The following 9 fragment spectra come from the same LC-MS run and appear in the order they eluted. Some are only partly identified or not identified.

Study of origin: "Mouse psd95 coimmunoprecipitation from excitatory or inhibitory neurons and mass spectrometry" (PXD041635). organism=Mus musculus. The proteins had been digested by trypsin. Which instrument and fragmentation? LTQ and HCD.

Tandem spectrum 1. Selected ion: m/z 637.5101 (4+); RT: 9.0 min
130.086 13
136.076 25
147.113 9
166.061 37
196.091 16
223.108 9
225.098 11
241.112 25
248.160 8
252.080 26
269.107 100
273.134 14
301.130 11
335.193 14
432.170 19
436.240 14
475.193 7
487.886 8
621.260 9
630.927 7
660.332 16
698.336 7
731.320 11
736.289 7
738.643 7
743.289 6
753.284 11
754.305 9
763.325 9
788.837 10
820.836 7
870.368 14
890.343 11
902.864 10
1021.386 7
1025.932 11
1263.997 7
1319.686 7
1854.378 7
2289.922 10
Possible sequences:
1. MHYSSHYDTRDDC(+57.02)AM(+15.99)SHTSTK as its M+1 isotope [0.99]
Mods: carbamidomethylation on C13 and oxidation on M15
Taxon: Mus musculus
Identified fragments:
* 130.086 = y1-NH3
* 136.076 = immonium Y
* 147.113 = y1
* 225.098 = int(SH)
* 241.112 = a2
* 248.160 = y2
* 269.107 = b2
* 273.134 = int(HY-CO)
* 301.130 = int(HY)
* 335.193 = y3
* 432.170 = b3
* 436.240 = y4
* 475.193 = int(HYSS)
* 621.260 = precursor-CH4SO 4+
* 660.332 = y6
* 731.320 = y13-CH4SO 2+
* 743.289 = b6
* 763.325 = y13 2+
* 788.837 = y14-CH4SO 2+
* 820.836 = y14 2+
* 1021.386 = b8

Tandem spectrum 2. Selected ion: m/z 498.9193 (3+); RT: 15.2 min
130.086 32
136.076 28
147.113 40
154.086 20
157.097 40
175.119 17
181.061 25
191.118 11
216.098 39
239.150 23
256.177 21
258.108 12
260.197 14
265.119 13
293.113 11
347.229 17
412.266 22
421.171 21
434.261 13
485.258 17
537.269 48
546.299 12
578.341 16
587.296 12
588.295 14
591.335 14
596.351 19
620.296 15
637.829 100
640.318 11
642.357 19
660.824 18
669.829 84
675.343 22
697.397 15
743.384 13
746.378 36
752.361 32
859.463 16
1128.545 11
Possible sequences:
1. GVVRPSM(+15.99)SQCSSLK [0.99]
Mods: oxidation on M7
Taxon: Mus musculus
Identified fragments:
* 130.086 = y1-NH3
* 147.113 = y1
* 157.097 = b2
* 216.098 = int(SQ)
* 256.177 = int(VR)
* 260.197 = y2
* 347.229 = y3
* 412.266 = b4
* 434.261 = y4
* 537.269 = y5
* 578.341 = b6-H2O
* 588.295 = y11-CH4SO 2+
* 596.351 = b6
* 620.296 = y11 2+
* 637.829 = y12-CH4SO 2+
* 660.824 = y12-H2O 2+
* 669.829 = y12 2+
* 743.384 = b7
* 752.361 = y7

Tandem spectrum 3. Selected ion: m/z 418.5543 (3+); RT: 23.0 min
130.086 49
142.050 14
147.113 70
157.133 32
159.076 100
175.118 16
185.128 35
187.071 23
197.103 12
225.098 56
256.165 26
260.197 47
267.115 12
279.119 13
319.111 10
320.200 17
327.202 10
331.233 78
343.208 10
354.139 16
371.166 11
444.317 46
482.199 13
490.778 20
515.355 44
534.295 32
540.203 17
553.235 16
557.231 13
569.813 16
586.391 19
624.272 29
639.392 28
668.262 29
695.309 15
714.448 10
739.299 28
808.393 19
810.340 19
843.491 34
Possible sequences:
1. N(+0.98)ASHEQAAIALK [0.99]
Mods: deamidation on N1
Taxon: Mus musculus
Identified fragments:
* 130.086 = y1-NH3
* 147.113 = y1
* 157.133 = int(AI-CO)
* 159.076 = a2
* 185.128 = int(AI)
* 187.071 = b2
* 197.103 = int(SH-CO)
* 225.098 = int(SH)
* 256.165 = int(AAI)
* 260.197 = y2
* 327.202 = int(AAIA)
* 331.233 = y3
* 354.139 = int(SHE)
* 444.317 = y4
* 482.199 = int(SHEQ)
* 490.778 = y9 2+
* 515.355 = y5
* 534.295 = y10 2+
* 540.203 = b5
* 569.813 = y11 2+
* 586.391 = y6
* 668.262 = b6
* 714.448 = y7
* 739.299 = b7
* 810.340 = b8
* 843.491 = y8

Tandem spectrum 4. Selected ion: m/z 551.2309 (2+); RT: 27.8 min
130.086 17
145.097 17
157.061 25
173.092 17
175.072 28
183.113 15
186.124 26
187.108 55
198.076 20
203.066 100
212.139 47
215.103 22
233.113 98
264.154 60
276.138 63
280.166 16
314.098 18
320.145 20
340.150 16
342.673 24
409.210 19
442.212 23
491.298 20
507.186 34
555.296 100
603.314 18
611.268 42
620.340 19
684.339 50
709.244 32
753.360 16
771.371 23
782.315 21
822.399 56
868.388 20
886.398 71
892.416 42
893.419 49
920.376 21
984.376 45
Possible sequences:
1. KM(+15.99)PS(+79.97)IESDV [0.98]
Mods: oxidation on M2 and phosphorylation on S4
Taxon: Mus musculus
Identified fragments:
* 212.139 = b2-CH4SO
* 215.103 = y2-H2O
* 233.113 = y2
* 276.138 = b2
* 320.145 = y3
* 342.673 = b6-H3PO4 2+
* 442.212 = b4-H3PO4
* 507.186 = int(PS(+79.97)IE)
* 555.296 = b5-H3PO4
* 684.339 = b6-H3PO4
* 709.244 = int(PS(+79.97)IESD)
* 771.371 = b7-H3PO4
* 782.315 = b6
* 886.398 = b8-H3PO4
* 920.376 = b8-CH4SO
* 984.376 = b8

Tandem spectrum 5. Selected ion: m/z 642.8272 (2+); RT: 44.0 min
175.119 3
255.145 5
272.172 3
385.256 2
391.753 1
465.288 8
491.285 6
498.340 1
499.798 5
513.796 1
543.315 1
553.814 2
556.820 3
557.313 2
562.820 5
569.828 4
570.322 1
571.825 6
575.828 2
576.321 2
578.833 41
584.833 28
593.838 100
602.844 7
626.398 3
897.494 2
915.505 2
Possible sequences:
1. TSS(+79.97)FRQILPR [0.95]
Mods: phosphorylation on S3
Taxon: Mus musculus
Identified fragments:
* 175.119 = y1
* 255.145 = y2-NH3
* 272.172 = y2
* 385.256 = y3
* 391.753 = y6 2+
* 465.288 = y7 2+
* 498.340 = y4
* 499.798 = y8-H3PO4 2+
* 543.315 = y9-H3PO4 2+
* 593.838 = precursor-H3PO4 2+
* 626.398 = y5
* 915.505 = b8-H3PO4

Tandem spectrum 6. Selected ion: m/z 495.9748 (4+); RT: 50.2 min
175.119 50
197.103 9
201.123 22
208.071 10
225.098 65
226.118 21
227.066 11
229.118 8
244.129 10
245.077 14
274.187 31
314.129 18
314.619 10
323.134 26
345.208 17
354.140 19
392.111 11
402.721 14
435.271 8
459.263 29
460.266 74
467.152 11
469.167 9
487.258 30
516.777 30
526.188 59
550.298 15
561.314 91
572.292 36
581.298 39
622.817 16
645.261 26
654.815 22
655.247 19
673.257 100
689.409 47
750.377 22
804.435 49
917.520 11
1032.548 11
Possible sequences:
1. SHEN(+0.98)GFM(+15.99)EDLDKTWVR [0.98]
Mods: deamidation on N4 and oxidation on M7
Taxon: Mus musculus
Identified fragments:
* 175.119 = y1
* 197.103 = a2
* 201.123 = int(DL-CO)
* 225.098 = b2
* 227.066 = int(EN(+0.98)-H2O)
* 229.118 = int(DL)
* 244.129 = int(DK)
* 245.077 = int(EN(+0.98))
* 274.187 = y2
* 345.208 = y5 2+
* 354.140 = b3
* 392.111 = int(M(+15.99)ED)
* 402.721 = y6 2+
* 459.263 = y7 2+
* 460.266 = y3
* 469.167 = b4
* 516.777 = y8 2+
* 526.188 = b5
* 561.314 = y4
* 572.292 = y9-H2O 2+
* 581.298 = y9 2+
* 622.817 = y10-CH4SO 2+
* 645.261 = a6
* 654.815 = y10 2+
* 655.247 = b6-H2O
* 673.257 = b6
* 689.409 = y5
* 804.435 = y6
* 917.520 = y7
* 1032.548 = y8

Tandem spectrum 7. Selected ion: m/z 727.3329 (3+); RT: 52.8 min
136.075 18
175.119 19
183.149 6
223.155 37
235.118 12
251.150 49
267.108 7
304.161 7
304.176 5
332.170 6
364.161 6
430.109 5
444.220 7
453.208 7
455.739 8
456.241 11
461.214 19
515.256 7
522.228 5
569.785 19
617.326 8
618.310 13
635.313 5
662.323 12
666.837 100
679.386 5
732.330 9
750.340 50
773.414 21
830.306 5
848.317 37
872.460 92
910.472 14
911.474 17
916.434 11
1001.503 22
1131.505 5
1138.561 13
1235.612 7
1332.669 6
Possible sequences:
1. HLSDS(+79.97)LDPPHEPLFAGPDR [0.90]
2. HLS(+79.97)DSLDPPHEPLFAGPDR [0.05]
Mods: phosphorylation on S5
Taxon: Mus musculus
Identified fragments under the best match:
* 175.119 = y1
* 223.155 = a2
* 235.118 = int(PH)
* 251.150 = b2
* 267.108 = int(HE)
* 332.170 = int(PPH)
* 364.161 = int(PHE)
* 444.220 = y4
* 453.208 = b4
* 461.214 = int(PPHE)
* 515.256 = y5
* 522.228 = b5-H3PO4
* 569.785 = y10 2+
* 618.310 = y11 2+
* 635.313 = b6-H3PO4
* 662.323 = y6
* 666.837 = y12 2+
* 750.340 = b7-H3PO4
* 830.306 = b7-H2O
* 848.317 = b7
* 872.460 = y8
* 916.434 = y17-H3PO4 2+
* 1001.503 = y9
* 1138.561 = y10
* 1235.612 = y11
* 1332.669 = y12

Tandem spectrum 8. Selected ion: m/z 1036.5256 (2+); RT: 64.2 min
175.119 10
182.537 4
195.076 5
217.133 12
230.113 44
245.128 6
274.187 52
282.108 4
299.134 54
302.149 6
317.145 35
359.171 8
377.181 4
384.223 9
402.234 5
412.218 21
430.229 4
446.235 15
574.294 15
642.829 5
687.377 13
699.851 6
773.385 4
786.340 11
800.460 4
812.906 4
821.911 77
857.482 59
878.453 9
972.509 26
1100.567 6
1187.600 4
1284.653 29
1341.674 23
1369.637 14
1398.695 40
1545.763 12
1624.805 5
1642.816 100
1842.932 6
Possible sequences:
1. TQSLPFGGPSQN(+0.98)GLLQGDVR [0.99]
Mods: deamidation on N12
Taxon: Mus musculus
Identified fragments:
* 175.119 = y1
* 217.133 = int(PF-CO)
* 230.113 = b2
* 245.128 = int(PF)
* 274.187 = y2
* 299.134 = b3-H2O
* 302.149 = int(PFG)
* 317.145 = b3
* 359.171 = int(PFGG)
* 402.234 = a4
* 412.218 = b4-H2O
* 430.229 = b4
* 446.235 = y4
* 574.294 = y5
* 642.829 = y12 2+
* 687.377 = y6
* 699.851 = y14 2+
* 773.385 = y15 2+
* 800.460 = y7
* 812.906 = y16-H2O 2+
* 821.911 = y16 2+
* 857.482 = y8
* 878.453 = y17 2+
* 972.509 = y9
* 1100.567 = y10
* 1187.600 = y11
* 1284.653 = y12
* 1341.674 = y13
* 1398.695 = y14
* 1545.763 = y15
* 1624.805 = y16-H2O
* 1642.816 = y16
* 1842.932 = y18

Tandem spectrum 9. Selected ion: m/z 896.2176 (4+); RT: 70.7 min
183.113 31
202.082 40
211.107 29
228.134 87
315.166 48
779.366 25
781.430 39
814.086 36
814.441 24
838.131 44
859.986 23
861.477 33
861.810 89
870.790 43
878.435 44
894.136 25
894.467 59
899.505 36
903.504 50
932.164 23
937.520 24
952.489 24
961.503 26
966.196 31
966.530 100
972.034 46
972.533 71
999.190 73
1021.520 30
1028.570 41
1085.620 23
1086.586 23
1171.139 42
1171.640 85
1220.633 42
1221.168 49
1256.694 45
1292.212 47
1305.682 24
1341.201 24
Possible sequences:
1. LNSSSVSNLAAVGDLLHSSQAS(+79.97)LTAALGLRPAPAGR [0.25]
2. LNSSSVSNLAAVGDLLHSS(+79.97)QASLTAALGLRPAPAGR [0.15]
3. LNSSSVSNLAAVGDLLHSSQASLT(+79.97)AALGLRPAPAGR [0.10]
Identified fragments under the best match:
* 211.107 = b2-NH3
* 228.134 = b2
* 315.166 = b3
* 859.986 = y18-H3PO4 2+
* 894.136 = y27 3+
* 894.467 = y27 3+ isotope
* 903.504 = y19-H3PO4 2+
* 952.489 = y19 2+
* 972.034 = y20-H3PO4 2+
* 972.533 = y20-H3PO4 2+ isotope
* 1028.570 = y21-H3PO4 2+
* 1171.139 = y24-H3PO4 2+
* 1171.640 = y24-H3PO4 2+ isotope